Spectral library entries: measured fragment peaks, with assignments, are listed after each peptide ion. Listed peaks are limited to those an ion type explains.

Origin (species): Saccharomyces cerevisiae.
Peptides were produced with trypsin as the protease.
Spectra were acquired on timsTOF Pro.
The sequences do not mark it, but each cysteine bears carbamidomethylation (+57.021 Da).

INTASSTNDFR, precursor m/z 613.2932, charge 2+
211.110 3 b2-17
228.135 9 b2
301.188 3 a3
303.127 3 int. STN
305.162 5 y2-17
311.170 8 b3-18
312.156 4 b3-17
322.184 21 y2
329.181 26 b3
382.206 17 b4-18
420.189 3 y3-17
437.213 8 y3
469.245 3 b5-18
490.729 9 y9-18^2+
534.228 7 y4-17
551.256 6 y4
652.302 28 y5
739.336 77 y6
826.367 100 y7
897.403 46 y8
998.454 50 y9
1094.481 32 y10-18
1112.497 31 y10
Confidence: confident